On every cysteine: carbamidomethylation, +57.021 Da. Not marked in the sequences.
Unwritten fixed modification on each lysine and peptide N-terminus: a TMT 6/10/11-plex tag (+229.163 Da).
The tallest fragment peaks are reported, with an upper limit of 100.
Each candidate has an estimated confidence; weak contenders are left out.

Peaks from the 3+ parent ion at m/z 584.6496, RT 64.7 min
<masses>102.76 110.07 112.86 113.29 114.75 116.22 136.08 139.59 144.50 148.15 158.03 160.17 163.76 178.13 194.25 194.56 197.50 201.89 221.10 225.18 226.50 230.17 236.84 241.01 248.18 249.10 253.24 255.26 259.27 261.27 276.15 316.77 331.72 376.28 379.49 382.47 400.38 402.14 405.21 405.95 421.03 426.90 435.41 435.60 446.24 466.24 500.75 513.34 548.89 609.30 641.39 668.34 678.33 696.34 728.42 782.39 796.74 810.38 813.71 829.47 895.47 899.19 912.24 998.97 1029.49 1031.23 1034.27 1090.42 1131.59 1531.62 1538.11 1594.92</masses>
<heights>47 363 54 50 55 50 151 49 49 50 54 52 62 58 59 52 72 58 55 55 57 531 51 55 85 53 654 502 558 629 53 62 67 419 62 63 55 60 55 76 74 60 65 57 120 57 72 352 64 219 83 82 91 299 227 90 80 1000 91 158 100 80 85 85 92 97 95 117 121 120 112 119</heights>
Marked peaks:
110.07  imm H
136.08  imm Y
230.17  whole tag
376.28  y1
446.24  b2
513.34  y2
609.30  b3
641.39  y3
668.34  a4
678.33  b4-H2O
696.34  b4
728.42  y4
782.39  a5
810.38  b5
829.47  y5
Shortlist:
- ESYSNLTSQHK (0.99)
Chemical formula: C70[13C]8H124N18[15N]2O25 | Theoretical neutral mass: 1750.9256 Da | Protein: Uncharacterized protein (MGAL_10B050456, A0A8B6FAB5) | Position in protein: 246-256 | Measured neutral mass: 1750.927 Da

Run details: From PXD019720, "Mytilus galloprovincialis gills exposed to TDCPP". The biological material was derived from Mytilus galloprovincialis. The sample: run type: fraction series; material: gills; mixed conditions: control, solvent control (acetone) and TDCPP 10 µg/L at 7 and 28 days; extract: high pH reversed-phase peptide fraction; fraction: fraction 7. The peptides come from proteins digested with trypsin. The peptides were measured on LTQ Orbitrap Elite.